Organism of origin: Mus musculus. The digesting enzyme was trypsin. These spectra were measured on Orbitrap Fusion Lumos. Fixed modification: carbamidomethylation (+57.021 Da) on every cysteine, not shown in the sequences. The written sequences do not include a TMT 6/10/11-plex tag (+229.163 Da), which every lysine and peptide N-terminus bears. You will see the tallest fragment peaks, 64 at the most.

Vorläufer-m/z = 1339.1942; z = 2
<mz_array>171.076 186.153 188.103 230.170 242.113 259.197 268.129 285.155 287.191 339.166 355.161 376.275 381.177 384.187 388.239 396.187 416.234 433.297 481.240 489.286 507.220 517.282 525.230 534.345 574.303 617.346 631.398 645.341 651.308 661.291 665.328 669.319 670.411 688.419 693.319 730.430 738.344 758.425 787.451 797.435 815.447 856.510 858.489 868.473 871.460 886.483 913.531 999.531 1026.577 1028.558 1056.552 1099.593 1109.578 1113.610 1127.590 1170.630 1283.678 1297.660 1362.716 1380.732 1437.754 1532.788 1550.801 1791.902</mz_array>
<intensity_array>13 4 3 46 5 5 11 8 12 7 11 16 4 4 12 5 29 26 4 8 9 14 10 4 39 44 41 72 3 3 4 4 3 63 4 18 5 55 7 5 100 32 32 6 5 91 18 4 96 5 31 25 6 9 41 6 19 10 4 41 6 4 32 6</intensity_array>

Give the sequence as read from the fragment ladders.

The neutral mass of the precursor (m/z 1339.1942, 2+) is 2676.374 Da.

y ladder from the C-terminus, baseline water + proton = 19.018:
y1 376.275: +357.257 = K(+229.16)
y2 433.297: +57.022 = G
y3 534.345: +101.048 = T
y4 631.398: +97.053 = P
y5 688.419: +57.021 = G
y7 856.510: +168.091 = a gap (could be A + P, in either order)
y8 913.531: +57.021 = G
y9 1026.577: +113.046 = P(+15.99)
y10 1113.610: +87.033 = S
y11 1170.630: +57.020 = G
y12 1283.678: +113.048 = P(+15.99)
y13 1380.732: +97.054 = P
y14 1437.754: +57.022 = G
y15 1550.801: +113.047 = P(+15.99)
y ion 1791.902: +241.101 = unidentified residues
Delta (MH+ - last y): 885.48 = unidentified residues

The b ions, taken from the N-terminus, build up from a proton (1.007):
b1 287.191: +286.184 = G with the terminal +229.16
b2 416.234: +129.043 = E
b3 517.282: +101.048 = T
b4 574.303: +57.021 = G
b5 645.341: +71.038 = A
b6 758.425: +113.084 = L/I
b7 815.447: +57.022 = G
b8 886.483: +71.036 = A
b9 999.531: +113.048 = P(+15.99)
b10 1056.552: +57.021 = G
b11 1127.590: +71.038 = A
b ion 1297.660: +170.070 = unidentified residues

These singly charged ions give only part of the sequence: GETGALGAP(+15.99)GAP(+15.99)GPP(+15.99)GSP(+15.99)G{168.091}GPTGK. Any L could be I.

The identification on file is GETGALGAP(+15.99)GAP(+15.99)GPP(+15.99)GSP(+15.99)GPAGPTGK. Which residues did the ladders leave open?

The gap of 168.091 is PA, calculated 168.090.
The peptide's calculated mass is 2676.376 Da.

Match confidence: 90%
Peak labels: b_7+ 815.447, y_9+ 1026.577, b_8+ 886.483, b_5+ 645.341, y_5+ 688.419, b_6+ 758.425, intact tag 230.170, a_5+ 617.346, y_4+ 631.398, b_11+ 1127.590, y_13+ 1380.732, b_4+ 574.303, y_15+ 1550.801, y_7+ 856.510, a_8+ 858.489, b_10+ 1056.552, b_2+ 416.234, y_2+ 433.297, a_11+ 1099.593, y_12+ 1283.678, a_6+ 730.430, y_8+ 913.531, y_1+ 376.275, b_3+ 517.282, int P(+15.99)G 171.076, a_2+ 388.239, b_1+ 287.191, int P(+15.99)GP 268.129, int P(+15.99)GAP(+15.99) 355.161, b_13+ 1297.660, int P(+15.99)GPP(+15.99)GS 525.230, y_10+ 1113.610, a_3+ 489.286, int AP(+15.99)GP 339.166, a_7+ 787.451, b_11-H2O+ 1109.578, y_14+ 1437.754, y_11+ 1170.630, y_18+ 1791.902, b_8-H2O+ 868.473, a_1+ 259.197, int GAP(+15.99) 242.113, b_7-H2O+ 797.435, int P(+15.99)GPAG 396.187, a_10+ 1028.558, y_13-H2O+ 1362.716, y_3+ 534.345, int PAGPTG 481.240, int P(+15.99)GPP(+15.99) 381.177, y_15-H2O+ 1532.788, b_9+ 999.531, y_5-H2O+ 670.411